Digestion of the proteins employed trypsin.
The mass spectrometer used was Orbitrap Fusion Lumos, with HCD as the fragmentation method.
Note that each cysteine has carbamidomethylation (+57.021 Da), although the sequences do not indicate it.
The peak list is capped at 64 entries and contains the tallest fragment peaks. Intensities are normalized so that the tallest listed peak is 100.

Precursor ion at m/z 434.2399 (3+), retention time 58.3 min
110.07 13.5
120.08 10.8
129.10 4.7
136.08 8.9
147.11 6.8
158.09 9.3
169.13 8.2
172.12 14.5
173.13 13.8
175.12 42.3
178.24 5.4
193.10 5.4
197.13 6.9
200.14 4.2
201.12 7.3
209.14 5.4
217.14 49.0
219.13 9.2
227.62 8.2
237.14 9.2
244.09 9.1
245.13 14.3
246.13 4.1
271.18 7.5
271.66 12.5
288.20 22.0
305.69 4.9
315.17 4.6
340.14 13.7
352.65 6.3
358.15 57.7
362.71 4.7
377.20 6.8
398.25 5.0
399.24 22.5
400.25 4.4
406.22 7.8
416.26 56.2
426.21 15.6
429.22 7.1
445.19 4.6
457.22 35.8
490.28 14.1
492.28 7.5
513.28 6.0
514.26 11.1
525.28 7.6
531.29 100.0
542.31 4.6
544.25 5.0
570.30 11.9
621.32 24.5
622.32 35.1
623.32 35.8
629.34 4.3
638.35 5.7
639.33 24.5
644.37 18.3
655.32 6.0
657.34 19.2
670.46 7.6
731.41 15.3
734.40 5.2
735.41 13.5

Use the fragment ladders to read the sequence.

Charge 3+ and m/z 434.2399 put the neutral mass of the precursor at 1299.698 Da.

Starting from water plus a proton (19.018), the y series reads from the C-terminus:
y1 175.12: +156.10 = R
y2 288.20: +113.08 = L/I
y3 416.26: +128.06 = Q
y4 531.29: +115.03 = D
y5 644.37: +113.08 = L/I
y6 731.41: +87.04 = S
Delta mass, final y ion to intact peptide (MH+): 569.30 = an unread stretch

The b ions, taken from the N-terminus, build up from a proton (1.007):
b ion 358.15: +357.14 = an unread stretch
b ion 457.22: +99.07 = V
b ion 570.30: +113.08 = L/I
b ion 657.34: +87.04 = S

These singly charged ions give only part of the sequence: {357.14}VLSLDQLR. Leu and Ile weigh the same, so both are written L.

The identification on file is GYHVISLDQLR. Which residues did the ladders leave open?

The gap of 357.14 is GYH, calculated 357.144.
Calculated mass 1299.694 Da; observed 1299.698 Da.

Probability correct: 0.99
Ion assignments:
175.12 y1
288.20 y2
416.26 y3
531.29 y4
644.37 y5
731.41 y6
358.15 b3
457.22 b4
570.30 b5
657.34 b6
158.09 y1-NH3
271.18 y2-NH3
398.25 y3-H2O
399.24 y3-NH3
513.28 y4-H2O
514.26 y4-NH3
340.14 b3-H2O
639.33 b6-H2O
193.10 a2
429.22 a4
173.13 internal IS-CO
201.12 internal IS
209.14 internal HV-CO
237.14 internal HV
244.09 internal DQ
110.07 imm. H
136.08 imm. Y
Probable co-eluting peptide: MLMLMAR (2+, m/z 433.23): b2 245.13, y3 377.20, y4 490.28, y5 621.32, y6 734.40